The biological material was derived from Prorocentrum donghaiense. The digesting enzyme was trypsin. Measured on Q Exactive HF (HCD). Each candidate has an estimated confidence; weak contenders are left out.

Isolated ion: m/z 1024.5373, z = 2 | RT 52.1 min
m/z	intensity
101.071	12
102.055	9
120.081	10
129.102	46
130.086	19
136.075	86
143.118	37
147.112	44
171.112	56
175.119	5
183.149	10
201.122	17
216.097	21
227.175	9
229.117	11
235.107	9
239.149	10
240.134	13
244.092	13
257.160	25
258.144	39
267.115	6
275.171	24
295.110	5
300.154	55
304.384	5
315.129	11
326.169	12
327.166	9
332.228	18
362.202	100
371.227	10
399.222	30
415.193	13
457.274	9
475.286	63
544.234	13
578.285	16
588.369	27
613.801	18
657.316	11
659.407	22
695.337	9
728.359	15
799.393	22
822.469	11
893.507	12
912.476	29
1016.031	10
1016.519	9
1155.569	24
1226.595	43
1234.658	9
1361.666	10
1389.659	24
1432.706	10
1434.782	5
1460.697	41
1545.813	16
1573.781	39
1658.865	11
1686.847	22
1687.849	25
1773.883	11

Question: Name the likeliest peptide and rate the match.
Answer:
#1 REEELAALNEAYAILSQK, very high

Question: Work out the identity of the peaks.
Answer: 147.11 y1; 275.17 y2; 362.20 y3; 475.29 y4; 588.37 y5; 659.41 y6; 822.47 y7; 893.51 y8; 415.19 b3; 544.23 b4; 657.32 b5; 728.36 b6; 799.39 b7; 912.48 b8; 1155.57 b10; 578.29 b10^2+; 1226.60 b11; 613.80 b11^2+; 1389.66 b12; 695.34 b12^2+; 1460.70 b13; 1573.78 b14; 1773.88 b16; 129.10 y1-18; 130.09 y1-17; 257.16 y2-18; 258.14 y2-17; 457.27 y4-18; 1361.67 a12; 1432.71 a13; 201.12 int. LS; 216.10 int. SQ; 227.18 int. IL; 235.11 int. AY; 244.09 int. NE; 315.13 int. NEA; 101.07 imm. Q; 102.06 imm. E; 136.08 imm. Y

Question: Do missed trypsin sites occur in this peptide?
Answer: 1 missed: after R1.

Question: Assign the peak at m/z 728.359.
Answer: m/z 728.359, ion b6, the first 6 residues (REEELA), charge 1+.